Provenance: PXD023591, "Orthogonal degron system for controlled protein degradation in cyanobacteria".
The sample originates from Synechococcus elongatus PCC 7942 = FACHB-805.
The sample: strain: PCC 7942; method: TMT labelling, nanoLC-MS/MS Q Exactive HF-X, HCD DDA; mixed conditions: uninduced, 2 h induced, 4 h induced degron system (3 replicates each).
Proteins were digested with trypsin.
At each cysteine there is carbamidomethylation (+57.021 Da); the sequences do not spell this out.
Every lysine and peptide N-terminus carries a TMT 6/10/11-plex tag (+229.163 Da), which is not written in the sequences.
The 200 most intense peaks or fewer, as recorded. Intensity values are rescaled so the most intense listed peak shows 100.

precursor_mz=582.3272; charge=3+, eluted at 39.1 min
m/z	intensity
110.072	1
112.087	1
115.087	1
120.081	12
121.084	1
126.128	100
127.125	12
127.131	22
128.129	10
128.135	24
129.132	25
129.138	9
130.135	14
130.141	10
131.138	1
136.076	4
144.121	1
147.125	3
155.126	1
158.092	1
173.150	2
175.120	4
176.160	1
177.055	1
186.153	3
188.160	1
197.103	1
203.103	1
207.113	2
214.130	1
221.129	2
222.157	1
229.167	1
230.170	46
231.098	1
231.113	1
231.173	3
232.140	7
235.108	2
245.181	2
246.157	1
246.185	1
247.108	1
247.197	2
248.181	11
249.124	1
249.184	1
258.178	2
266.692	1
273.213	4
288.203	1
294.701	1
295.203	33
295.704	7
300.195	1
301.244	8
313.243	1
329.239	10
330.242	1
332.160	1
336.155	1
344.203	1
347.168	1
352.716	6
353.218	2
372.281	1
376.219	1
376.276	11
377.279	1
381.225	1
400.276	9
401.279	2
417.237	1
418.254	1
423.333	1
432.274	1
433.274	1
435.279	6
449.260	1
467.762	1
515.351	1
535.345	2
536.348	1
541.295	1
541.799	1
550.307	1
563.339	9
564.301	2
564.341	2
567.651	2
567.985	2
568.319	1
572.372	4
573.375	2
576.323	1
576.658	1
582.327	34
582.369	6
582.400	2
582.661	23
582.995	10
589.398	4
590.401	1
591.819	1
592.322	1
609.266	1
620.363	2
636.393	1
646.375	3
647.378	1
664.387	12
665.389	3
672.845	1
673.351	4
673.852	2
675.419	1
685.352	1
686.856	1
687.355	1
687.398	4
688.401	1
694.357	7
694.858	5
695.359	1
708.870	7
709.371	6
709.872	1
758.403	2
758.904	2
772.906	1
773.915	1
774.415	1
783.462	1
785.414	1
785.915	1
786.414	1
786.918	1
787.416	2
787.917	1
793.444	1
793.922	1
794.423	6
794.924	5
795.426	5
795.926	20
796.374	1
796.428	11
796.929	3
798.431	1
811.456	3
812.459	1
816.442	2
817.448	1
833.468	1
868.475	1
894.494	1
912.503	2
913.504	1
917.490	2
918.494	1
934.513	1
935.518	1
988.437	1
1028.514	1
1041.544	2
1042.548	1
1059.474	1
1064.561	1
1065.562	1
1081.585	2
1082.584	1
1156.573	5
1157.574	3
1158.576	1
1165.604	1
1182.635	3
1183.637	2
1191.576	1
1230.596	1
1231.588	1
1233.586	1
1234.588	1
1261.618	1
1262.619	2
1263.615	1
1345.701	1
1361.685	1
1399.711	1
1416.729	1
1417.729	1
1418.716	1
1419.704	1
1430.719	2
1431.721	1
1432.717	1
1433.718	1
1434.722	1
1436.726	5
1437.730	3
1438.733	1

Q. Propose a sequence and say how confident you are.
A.
- VAYTFTEDGRK (0.99)

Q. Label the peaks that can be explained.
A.
376.276  y1
266.692  y2++
589.398  y3
295.203  y3++
352.716  y4++
833.468  y5
417.237  y5++
934.513  y6
467.762  y6++
1081.585  y7
541.295  y7++
1182.635  y8
591.819  y8++
1345.701  y9
673.351  y9++
1416.729  y10
708.870  y10++
329.239  b1
400.276  b2
563.339  b3
664.387  b4
811.456  b5
912.503  b6
1041.544  b7
1156.573  b8
685.352  b10++
515.351  y2-NH3
258.178  y2-NH3++
572.372  y3-NH3
687.398  y4-NH3
344.203  y4-NH3++
816.442  y5-NH3
917.490  y6-NH3
1064.561  y7-NH3
1165.604  y8-NH3
1399.711  y10-NH3
646.375  b4-H2O
793.444  b5-H2O
894.494  b6-H2O
301.244  a1
372.281  a2
535.345  a3
636.393  a4
783.462  a5
576.323  precursor-H2O+++
582.327  precursor+++
203.103  int TE-CO
207.113  int AY-CO
214.130  int GR
221.129  int TF-CO
231.098  int TE
231.113  int TF-H2O
235.108  int AY
249.124  int TF
336.155  int AYT
112.087  immonium R-NH3
120.081  immonium F
136.076  immonium Y
230.170  intact tag
126.128  tag reporter
127.125  tag reporter
127.131  tag reporter
128.129  tag reporter
128.135  tag reporter
129.132  tag reporter
129.138  tag reporter
130.135  tag reporter
130.141  tag reporter
131.138  tag reporter
121.084  immonium F isotope
231.173  intact tag isotope
295.704  y3++ isotope
330.242  b1 isotope
353.218  y4++ isotope
377.279  y1 isotope
401.279  b2 isotope
536.348  a3 isotope
541.799  y7++ isotope
564.341  b3 isotope
573.375  y3-NH3 isotope
576.658  precursor-H2O+++ isotope
582.661  precursor+++ isotope
582.995  precursor+++ 2nd isotope
590.401  y3 isotope
592.322  y8++ isotope
647.378  b4-H2O isotope
665.389  b4 isotope
673.852  y9++ isotope
688.401  y4-NH3 isotope
709.371  y10++ isotope
709.872  y10++ 2nd isotope
812.459  b5 isotope
817.448  y5-NH3 isotope
913.504  b6 isotope
918.494  y6-NH3 isotope
935.518  y6 isotope
1042.548  b7 isotope
1065.562  y7-NH3 isotope
1082.584  y7 isotope
1157.574  b8 isotope
1158.576  b8 2nd isotope
1183.637  y8 isotope
1417.729  y10 isotope

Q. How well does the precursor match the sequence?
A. Calculation gives m/z 582.3260, hence an error of +2.1 ppm.

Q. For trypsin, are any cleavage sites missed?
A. Missed cleavages: 1; C-terminal to R10.